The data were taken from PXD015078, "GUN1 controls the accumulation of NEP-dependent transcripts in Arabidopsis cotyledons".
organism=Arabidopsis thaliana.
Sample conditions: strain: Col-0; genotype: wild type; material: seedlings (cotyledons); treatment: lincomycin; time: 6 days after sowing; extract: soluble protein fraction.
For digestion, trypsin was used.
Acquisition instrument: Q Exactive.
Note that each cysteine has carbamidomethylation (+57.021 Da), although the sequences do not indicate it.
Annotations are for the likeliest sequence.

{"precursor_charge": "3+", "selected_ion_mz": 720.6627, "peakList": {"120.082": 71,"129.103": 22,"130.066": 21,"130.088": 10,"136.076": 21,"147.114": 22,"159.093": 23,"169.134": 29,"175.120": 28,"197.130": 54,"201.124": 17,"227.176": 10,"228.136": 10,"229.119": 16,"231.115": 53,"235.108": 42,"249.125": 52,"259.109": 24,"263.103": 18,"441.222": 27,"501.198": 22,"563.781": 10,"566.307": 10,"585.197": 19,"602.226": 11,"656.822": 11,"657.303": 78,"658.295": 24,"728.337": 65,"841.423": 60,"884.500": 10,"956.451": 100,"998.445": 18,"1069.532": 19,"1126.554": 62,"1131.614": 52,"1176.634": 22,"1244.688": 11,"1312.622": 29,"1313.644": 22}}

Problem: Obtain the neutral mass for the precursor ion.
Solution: The value is 2158.966 Da, the product of (m/z − 1.00728) and 3.

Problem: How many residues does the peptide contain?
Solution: It has 18 residues.

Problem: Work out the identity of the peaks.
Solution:
- 175.120: y1
- 441.222: y3
- 657.303: y5
- 728.337: y6
- 841.423: y7
- 956.451: y8
- 1069.532: y9
- 1126.554: y10
- 563.781: y10(2+)
- 656.822: y11(2+)
- 259.109: b2-18
- 602.226: b5-18
- 249.125: a2
- 201.124: internal VE-28
- 229.119: internal VE
- 235.108: internal FD-28
- 263.103: internal FD
- 120.082: imm(F)
- 159.093: imm(W)

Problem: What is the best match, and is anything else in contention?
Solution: EFDNNVEWGIDLASEHER [very strong, 99%]